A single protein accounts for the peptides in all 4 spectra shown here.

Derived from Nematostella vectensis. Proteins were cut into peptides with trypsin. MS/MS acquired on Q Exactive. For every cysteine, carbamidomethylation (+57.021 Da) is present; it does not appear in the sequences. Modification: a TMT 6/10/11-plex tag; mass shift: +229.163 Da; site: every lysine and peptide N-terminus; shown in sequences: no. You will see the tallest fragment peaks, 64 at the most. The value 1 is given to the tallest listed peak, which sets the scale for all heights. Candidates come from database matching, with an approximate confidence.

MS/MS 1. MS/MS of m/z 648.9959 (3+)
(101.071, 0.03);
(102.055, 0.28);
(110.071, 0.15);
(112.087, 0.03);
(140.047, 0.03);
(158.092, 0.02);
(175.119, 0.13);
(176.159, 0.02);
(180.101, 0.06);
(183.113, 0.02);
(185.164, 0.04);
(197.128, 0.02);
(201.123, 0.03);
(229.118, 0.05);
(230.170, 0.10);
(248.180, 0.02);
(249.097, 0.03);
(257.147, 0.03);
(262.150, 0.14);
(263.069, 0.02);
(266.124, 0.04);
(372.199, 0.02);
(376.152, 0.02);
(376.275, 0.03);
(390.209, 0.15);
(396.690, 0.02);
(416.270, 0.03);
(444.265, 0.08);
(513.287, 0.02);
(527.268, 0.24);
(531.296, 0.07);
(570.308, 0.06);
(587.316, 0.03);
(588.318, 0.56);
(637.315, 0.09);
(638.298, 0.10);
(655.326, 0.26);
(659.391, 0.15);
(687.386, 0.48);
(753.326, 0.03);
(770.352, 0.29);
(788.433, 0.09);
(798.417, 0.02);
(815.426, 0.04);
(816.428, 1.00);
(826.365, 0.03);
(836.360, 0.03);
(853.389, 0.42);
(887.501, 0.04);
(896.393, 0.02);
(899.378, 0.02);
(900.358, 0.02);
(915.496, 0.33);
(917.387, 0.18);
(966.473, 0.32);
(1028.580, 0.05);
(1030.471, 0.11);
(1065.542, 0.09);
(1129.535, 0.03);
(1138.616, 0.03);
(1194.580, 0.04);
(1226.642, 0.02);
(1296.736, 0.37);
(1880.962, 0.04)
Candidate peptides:
1) DVSGVEVLM(ox)DQHQSR, probability 99%
Peaks accounted for:
y1	175.119
y2	262.150
y3	390.209
y4	527.268
y5	655.326
y6	770.352
y7	917.387
y8	1030.471
y9	1129.535
b2	444.265
b3	531.296
b4	588.318
b5	687.386
b6	816.428
b7	915.496
b8	1028.580
y1-NH3	158.092
y3-H2O	372.199
y5-H2O	637.315
y5-NH3	638.298
y6-NH3	753.326
y7-CH4SO	853.389
y7-H2O	899.378
y7-NH3	900.358
y8-CH4SO	966.473
y9-CH4SO	1065.542
y10-CH4SO	1194.580
b3-H2O	513.287
b4-H2O	570.308
b6-H2O	798.417
b10-CH4SO	1226.642
a2	416.270
a5	659.391
a6	788.433
a7	887.501
internal-VE-CO	201.123
internal-VE	229.118
internal-M(ox)D	263.069
internal-QH	266.124
internal-LM(ox)D	376.152
imm Q	101.071
imm E	102.055
imm H	110.071
imm R-NH3	112.087
tag ion	230.170

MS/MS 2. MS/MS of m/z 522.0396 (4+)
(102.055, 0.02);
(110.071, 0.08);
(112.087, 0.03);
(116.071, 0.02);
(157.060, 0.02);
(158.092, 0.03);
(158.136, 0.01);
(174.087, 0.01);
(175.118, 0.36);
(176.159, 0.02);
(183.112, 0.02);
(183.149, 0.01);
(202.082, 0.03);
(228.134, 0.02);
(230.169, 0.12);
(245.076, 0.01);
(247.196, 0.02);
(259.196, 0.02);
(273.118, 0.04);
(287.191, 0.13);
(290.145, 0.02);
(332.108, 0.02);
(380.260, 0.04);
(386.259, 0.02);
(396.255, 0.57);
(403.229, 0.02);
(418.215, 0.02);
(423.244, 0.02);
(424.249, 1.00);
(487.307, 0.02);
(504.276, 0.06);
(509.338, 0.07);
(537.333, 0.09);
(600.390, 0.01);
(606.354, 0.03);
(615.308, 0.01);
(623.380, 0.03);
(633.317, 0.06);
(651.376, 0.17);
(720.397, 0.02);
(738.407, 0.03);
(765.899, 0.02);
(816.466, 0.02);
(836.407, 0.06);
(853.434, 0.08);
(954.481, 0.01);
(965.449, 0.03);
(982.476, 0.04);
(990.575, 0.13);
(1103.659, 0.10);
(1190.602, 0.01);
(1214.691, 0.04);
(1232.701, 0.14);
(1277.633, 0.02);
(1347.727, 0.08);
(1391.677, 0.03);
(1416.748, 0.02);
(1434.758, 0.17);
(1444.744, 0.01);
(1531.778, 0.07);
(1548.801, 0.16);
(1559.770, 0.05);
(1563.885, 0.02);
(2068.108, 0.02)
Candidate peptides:
1) GHINSDEIKETIDR, probability 99%
Peaks accounted for:
y1	175.118
y2	290.145
y3	403.229
y4	504.276
y5	633.317
y6	990.575
y7	1103.659
y8	1232.701
y9	1347.727
y10	1434.758
y11	1548.801
b1	287.191
b2	424.249
b3	537.333
b4	651.376
b5	738.407
b6	853.434
b7	982.476
y1-NH3	158.092
y2-NH3	273.118
y5-H2O	615.308
y8-H2O	1214.691
y10-H2O	1416.748
y11-NH3	1531.778
y11-H2O(2+)	765.899
b5-H2O	720.397
b6-NH3	836.407
b6-H2O(2+)	418.215
b7-NH3	965.449
a1	259.196
a2	396.255
a3	509.338
a4	623.380
a7	954.481
internal-NS-CO	174.087
internal-NS	202.082
internal-IN	228.134
internal-DE	245.076
internal-SDE	332.108
internal-KE	487.307
internal-EIK	600.390
imm E	102.055
imm H	110.071
imm R-NH3	112.087
tag ion	230.169

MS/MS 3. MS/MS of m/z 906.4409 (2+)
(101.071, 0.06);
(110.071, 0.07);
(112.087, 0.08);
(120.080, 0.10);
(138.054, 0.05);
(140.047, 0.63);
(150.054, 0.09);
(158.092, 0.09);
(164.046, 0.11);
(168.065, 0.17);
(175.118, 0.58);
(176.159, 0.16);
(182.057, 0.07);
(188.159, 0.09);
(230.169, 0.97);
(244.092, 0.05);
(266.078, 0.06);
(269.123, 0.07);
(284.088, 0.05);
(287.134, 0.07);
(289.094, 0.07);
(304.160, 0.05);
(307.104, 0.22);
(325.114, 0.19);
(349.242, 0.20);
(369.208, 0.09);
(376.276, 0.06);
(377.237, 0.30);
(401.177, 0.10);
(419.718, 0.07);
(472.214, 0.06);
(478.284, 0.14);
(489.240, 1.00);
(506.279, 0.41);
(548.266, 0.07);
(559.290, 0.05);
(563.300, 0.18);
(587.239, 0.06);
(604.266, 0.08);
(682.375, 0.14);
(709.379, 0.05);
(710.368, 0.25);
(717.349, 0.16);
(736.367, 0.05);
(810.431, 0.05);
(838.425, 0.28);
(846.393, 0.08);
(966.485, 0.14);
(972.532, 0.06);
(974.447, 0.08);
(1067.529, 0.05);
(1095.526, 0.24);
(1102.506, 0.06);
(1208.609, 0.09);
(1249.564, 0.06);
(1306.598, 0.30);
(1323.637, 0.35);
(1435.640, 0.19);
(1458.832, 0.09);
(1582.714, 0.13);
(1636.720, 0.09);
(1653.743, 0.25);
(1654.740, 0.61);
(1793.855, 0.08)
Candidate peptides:
1) FEGFQQELDANER, probability 99%
Peaks accounted for:
y1	175.118
y2	304.160
y4	489.240
y5	604.266
y6	717.349
y7	846.393
y8	974.447
y9	1102.506
y10	1249.564
y11	1306.598
y12	1435.640
b1	377.237
b2	506.279
b3	563.300
b4	710.368
b5	838.425
b6	966.485
b7	1095.526
b8	1208.609
b9	1323.637
y1-NH3	158.092
y2-NH3	287.134
y3-NH3	401.177
y4-NH3	472.214
y5-NH3	587.239
a1	349.242
a2	478.284
a4	682.375
a5	810.431
a7	1067.529
internal-NE	244.092
imm Q	101.071
imm R-NH3	112.087
imm F	120.080
tag ion	230.169

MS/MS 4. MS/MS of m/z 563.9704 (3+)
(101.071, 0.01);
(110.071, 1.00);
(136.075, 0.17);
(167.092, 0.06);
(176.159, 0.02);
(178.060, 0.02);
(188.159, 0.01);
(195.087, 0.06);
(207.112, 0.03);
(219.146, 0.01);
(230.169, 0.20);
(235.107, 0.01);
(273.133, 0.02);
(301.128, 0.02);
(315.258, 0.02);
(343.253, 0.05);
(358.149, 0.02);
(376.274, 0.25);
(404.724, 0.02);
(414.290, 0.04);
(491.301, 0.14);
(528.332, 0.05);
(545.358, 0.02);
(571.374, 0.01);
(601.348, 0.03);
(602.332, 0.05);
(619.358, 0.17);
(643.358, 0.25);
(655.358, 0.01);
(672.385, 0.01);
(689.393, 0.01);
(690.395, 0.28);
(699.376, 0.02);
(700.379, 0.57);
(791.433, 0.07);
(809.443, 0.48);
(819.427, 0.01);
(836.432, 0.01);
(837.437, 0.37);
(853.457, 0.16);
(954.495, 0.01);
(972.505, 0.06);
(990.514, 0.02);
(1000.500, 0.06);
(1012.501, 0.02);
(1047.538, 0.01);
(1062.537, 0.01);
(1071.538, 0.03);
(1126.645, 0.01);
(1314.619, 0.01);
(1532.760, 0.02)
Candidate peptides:
1) LANDGHYAQDK, probability 99%
Peaks accounted for:
y1	376.274
y2	491.301
y3	619.358
y4	690.395
y5	853.457
y6	990.514
y7	1047.538
b1	343.253
b2	414.290
b3	528.332
b4	643.358
b5	700.379
b6	837.437
b7	1000.500
b8	1071.538
b10	1314.619
y3-H2O	601.348
y3-NH3	602.332
y4-H2O	672.385
y5-NH3	836.432
y6-H2O	972.505
b6-H2O	819.427
a1	315.258
a6	809.443
internal-GH-CO	167.092
internal-GH	195.087
internal-YA-CO	207.112
internal-YA	235.107
internal-HY-CO	273.133
internal-HY	301.128
internal-GHY	358.149
imm Q	101.071
imm H	110.071
imm Y	136.075
tag ion	230.169

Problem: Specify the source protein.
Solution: Spectrin beta chain (NEMVEDRAFT_v1g165235, A7S1C0).